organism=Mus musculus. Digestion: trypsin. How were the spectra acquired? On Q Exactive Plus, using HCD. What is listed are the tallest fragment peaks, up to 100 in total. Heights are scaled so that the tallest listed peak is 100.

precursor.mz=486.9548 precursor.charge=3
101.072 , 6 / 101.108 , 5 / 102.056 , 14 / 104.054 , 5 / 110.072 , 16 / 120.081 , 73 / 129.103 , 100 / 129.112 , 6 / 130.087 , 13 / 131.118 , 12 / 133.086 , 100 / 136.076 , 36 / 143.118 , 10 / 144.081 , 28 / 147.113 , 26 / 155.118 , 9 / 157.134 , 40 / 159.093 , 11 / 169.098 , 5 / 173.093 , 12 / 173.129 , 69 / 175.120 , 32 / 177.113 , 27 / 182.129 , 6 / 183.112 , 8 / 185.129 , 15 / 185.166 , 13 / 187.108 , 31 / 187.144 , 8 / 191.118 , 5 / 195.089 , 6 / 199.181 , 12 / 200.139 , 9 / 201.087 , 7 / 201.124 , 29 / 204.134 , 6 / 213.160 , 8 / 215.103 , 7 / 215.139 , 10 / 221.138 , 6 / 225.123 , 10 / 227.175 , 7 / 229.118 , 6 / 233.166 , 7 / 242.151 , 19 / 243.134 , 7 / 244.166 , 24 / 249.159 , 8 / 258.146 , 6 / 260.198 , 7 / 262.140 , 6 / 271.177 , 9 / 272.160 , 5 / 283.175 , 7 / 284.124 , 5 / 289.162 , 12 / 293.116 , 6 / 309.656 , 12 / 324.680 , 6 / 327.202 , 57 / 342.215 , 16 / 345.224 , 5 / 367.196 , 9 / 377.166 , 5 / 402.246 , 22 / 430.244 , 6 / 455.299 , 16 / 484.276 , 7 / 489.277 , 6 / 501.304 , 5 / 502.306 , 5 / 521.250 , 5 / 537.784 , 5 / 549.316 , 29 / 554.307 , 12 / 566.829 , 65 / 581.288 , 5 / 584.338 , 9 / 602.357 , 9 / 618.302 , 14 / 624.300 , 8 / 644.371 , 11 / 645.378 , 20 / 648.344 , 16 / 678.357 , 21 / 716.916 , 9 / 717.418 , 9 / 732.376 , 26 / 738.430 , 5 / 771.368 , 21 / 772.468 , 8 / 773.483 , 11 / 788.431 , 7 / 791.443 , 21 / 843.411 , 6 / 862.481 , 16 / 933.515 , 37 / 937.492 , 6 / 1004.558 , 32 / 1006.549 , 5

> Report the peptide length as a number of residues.
Its length is 13 residues.

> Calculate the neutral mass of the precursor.
1457.843 Da, calculated as (m/z − 1.00728) × 3.

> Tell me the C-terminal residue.
Arginine, i.e. R.

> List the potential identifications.
* TKPVAFAVRTNVR | fairly confident, 85%
* anything else | doubtful, 15%

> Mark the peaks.
101.11 -> immonium K, 120.08 -> immonium F, 129.11 -> immonium R, 175.12 -> y1+, 249.16 -> b5++, 327.20 -> b3+, 489.28 -> y4+, 566.83 -> y10++, 584.34 -> b11-H2O++, 644.37 -> b6+, 645.38 -> y5+

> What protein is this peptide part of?
Voltage-dependent L-type calcium channel subunit beta-2 (Cacnb2, Q8CC27), residues 108 to 120.